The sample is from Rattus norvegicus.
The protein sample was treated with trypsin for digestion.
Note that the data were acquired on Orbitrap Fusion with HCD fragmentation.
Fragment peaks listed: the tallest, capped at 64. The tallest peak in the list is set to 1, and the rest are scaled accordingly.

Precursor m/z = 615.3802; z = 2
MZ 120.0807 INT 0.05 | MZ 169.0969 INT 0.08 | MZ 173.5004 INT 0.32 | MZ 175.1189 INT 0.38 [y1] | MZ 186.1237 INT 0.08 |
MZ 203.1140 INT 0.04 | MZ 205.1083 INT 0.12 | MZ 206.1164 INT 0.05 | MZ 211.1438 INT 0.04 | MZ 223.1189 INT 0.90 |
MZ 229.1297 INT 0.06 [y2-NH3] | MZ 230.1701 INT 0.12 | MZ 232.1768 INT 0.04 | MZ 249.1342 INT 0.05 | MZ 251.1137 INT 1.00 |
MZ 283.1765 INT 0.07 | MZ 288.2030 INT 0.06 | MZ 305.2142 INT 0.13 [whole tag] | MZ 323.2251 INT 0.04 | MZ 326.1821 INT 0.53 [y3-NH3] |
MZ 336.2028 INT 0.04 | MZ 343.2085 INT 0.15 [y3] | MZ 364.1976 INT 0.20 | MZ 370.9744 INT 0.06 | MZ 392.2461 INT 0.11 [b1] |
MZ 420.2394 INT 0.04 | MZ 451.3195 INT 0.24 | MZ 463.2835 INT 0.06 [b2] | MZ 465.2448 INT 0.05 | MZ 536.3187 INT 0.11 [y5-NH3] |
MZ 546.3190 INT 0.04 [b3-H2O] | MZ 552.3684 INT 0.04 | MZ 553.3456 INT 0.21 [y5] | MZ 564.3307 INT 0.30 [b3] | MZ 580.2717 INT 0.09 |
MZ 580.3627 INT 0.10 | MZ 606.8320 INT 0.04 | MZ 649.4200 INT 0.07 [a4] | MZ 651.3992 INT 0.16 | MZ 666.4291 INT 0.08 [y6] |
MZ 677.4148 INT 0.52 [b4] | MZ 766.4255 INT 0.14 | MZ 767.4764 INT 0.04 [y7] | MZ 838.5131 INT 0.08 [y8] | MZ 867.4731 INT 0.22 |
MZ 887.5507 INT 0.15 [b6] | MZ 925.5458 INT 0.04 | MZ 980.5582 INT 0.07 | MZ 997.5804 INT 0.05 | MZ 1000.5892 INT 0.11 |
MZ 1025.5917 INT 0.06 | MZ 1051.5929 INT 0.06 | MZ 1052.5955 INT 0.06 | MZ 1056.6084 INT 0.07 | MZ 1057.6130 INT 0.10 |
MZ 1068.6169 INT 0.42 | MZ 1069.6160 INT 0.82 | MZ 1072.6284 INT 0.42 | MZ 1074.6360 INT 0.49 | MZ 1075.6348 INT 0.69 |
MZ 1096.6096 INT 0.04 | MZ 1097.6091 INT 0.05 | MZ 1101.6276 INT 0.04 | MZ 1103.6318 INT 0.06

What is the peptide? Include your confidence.
1) (tmtpro)-SATLPLPAR - 99%